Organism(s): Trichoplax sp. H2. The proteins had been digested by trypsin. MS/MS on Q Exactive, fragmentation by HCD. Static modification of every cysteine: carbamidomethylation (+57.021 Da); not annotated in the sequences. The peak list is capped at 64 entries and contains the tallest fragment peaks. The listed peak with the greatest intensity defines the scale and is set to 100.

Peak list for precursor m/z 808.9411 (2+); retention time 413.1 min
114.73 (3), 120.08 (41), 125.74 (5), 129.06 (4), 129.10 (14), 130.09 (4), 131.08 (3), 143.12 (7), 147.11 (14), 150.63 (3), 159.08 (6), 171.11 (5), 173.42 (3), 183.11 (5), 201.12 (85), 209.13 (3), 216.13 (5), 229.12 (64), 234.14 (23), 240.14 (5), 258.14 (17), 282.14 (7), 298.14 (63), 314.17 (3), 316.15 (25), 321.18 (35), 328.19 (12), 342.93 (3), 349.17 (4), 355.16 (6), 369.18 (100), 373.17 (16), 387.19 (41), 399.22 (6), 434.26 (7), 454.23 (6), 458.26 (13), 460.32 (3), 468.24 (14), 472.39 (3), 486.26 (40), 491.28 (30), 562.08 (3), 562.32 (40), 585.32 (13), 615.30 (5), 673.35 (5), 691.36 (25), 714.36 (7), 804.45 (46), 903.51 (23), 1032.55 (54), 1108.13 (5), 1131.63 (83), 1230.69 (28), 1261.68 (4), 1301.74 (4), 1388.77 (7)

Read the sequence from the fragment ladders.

The precursor's neutral mass is 1615.868 Da, given m/z 808.9411 and charge 2+.

Take water plus a proton (19.018) as the start and read the y series from the C-terminus:
y1 147.11: +128.09 = K
y2 234.14: +87.03 = S
y3 321.18: +87.04 = S
y4 434.26: +113.08 = L/I
y5 491.28: +57.02 = G
y6 562.32: +71.04 = A
y7 691.36: +129.04 = E
y8 804.45: +113.09 = L/I
y9 903.51: +99.06 = V
y10 1032.55: +129.04 = E
y11 1131.63: +99.08 = V
y12 1230.69: +99.06 = V
y13 1301.74: +71.05 = A
y14 1388.77: +87.03 = S
Delta mass, final y ion to intact peptide (MH+): 228.10 = a gap, perhaps D + L/I, or E + V, or M + P, or N + N

b ions read from the N-terminal end; the starting point is a proton (1.007):
b2 229.12: +228.11 = a gap, perhaps D + L/I, or E + V, or M + P
b3 316.15: +87.03 = S
b4 387.19: +71.04 = A
b5 486.26: +99.07 = V
b6 585.32: +99.06 = V
b7 714.36: +129.04 = E

Reading, N- to C-terminus: <gap 228.11>SAVVEVLEAGLSSK (unresolved stretches are given as masses). Mass does not tell L from I, so L stands for either.

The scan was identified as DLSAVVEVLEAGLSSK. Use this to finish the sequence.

The gap of 228.11 is DL, calculated 228.111.
Calculated mass 1615.867 Da; observed 1615.868 Da.

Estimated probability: 99%
Ions assigned:
129.06: internal-AG
129.10: y1-H2O
130.09: y1-NH3
131.08: internal-SA-CO
143.12: internal-AV-CO
147.11: y1
159.08: internal-SA
171.11: internal-AV
201.12: a2
216.13: y2-H2O
229.12: b2
234.14: y2
240.14: internal-SAV-H2O
258.14: internal-SAV
298.14: b3-H2O
314.17: internal-LEA
316.15: b3
321.18: y3
328.19: internal-VVE
369.18: b4-H2O
387.19: b4
399.22: internal-AVVE
434.26: y4
458.26: a5
468.24: b5-H2O
486.26: b5
491.28: y5
562.32: y6
585.32: b6
673.35: y7-H2O
691.36: y7
714.36: b7
804.45: y8
903.51: y9
1032.55: y10
1131.63: y11
1230.69: y12
1301.74: y13
1388.77: y14